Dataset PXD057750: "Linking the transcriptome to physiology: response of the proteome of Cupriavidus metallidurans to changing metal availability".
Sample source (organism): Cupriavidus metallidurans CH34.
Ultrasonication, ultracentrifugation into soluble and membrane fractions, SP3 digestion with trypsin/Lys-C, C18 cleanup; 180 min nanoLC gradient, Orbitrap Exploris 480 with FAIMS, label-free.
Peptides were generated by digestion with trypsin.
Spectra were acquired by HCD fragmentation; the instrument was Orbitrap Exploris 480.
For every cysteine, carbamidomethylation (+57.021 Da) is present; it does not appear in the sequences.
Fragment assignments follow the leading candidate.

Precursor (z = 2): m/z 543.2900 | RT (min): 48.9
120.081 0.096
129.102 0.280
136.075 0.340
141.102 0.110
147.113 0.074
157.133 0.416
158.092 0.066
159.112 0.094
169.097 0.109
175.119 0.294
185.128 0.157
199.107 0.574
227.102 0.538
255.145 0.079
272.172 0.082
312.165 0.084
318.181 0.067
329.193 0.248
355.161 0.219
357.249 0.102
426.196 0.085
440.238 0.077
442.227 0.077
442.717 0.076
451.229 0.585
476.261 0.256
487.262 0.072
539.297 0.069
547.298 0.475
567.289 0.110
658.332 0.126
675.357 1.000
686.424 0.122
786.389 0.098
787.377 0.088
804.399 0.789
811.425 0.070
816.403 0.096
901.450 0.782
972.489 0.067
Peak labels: 175.119: y1 +R | 272.172: y2 +P | 329.193: y3 +G | 476.261: y4 +F | 547.298: y5 +A | 675.357: y6 +Q | 804.399: y7 +E | 901.450: y8 +P | 451.229: y8++ | 972.489: y9 +A | 185.128: b2 +LA | 158.092: y1-NH3 | 255.145: y2-NH3 | 312.165: y3-NH3 | 658.332: y6-NH3 | 786.389: y7-H2O | 787.377: y7-NH3 | 442.227: y8-H2O++ | 442.717: y8-NH3++ | 157.133: a2 | 141.102: internal AP-CO | 169.097: internal AP | 199.107: internal PE-CO | 227.102: internal PE | 355.161: internal PEQ | 426.196: internal APEQ | 120.081: F immonium
Peptide call: LAPEQAFGPR
Confidence: 99%
Mods: none; Theoretical neutral mass: 1084.5665 Da; Matched intensity: 83%; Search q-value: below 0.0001; Protein match: Peptidyl-prolyl cis-trans isomerase (fkpB, Q1LJD4); Protein positions: 89-98; Protein's organism: Cupriavidus metallidurans; Neutral mass: 1084.565 Da; Residues whose order the peaks leave open: none